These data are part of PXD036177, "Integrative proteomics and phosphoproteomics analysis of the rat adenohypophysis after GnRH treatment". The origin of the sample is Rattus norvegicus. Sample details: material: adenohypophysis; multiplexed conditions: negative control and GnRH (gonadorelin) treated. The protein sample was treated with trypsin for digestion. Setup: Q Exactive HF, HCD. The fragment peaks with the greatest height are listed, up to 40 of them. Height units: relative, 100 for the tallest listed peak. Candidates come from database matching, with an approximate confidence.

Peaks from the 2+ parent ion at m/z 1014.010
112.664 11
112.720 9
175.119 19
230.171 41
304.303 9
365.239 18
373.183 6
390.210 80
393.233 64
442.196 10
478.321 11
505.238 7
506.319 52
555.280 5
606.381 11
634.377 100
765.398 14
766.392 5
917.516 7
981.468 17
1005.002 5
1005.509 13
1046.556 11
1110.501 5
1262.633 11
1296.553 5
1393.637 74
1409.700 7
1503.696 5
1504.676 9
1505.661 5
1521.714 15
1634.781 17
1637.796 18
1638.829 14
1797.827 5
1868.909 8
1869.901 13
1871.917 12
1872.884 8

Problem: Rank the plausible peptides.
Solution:
* (tmt)-YIQPWESEFIDSQR (99%)

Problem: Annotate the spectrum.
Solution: 175.119 (y1), 390.210 (y3), 505.238 (y4), 765.398 (y6), 981.468 (y8), 1110.501 (y9), 1393.637 (y11), 1521.714 (y12), 1634.781 (y13), 393.233 (b1), 506.319 (b2), 634.377 (b3), 917.516 (b5), 1046.556 (b6), 1262.633 (b8), 1409.700 (b9), 1637.796 (b11), 373.183 (y3-NH3), 1503.696 (y12-H2O), 1504.676 (y12-NH3), 365.239 (a1), 478.321 (a2), 606.381 (a3), 1005.002 (parent-H2O^2), 1005.509 (parent-NH3^2), 230.171 (whole tag)

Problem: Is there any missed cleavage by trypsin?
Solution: Zero missed sites.

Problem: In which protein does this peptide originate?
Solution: Pre-mRNA-processing-splicing factor 8 (Prpf8, G3V6H2), residues 1371 to 1384.

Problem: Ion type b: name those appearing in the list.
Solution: b1, b2, b3, b5, b6, b8, b9 and b11.

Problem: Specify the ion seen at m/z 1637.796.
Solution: The ion at m/z 1637.796 is b11, corresponding to the first 11 residues (YIQPWESEFID), charge 1+.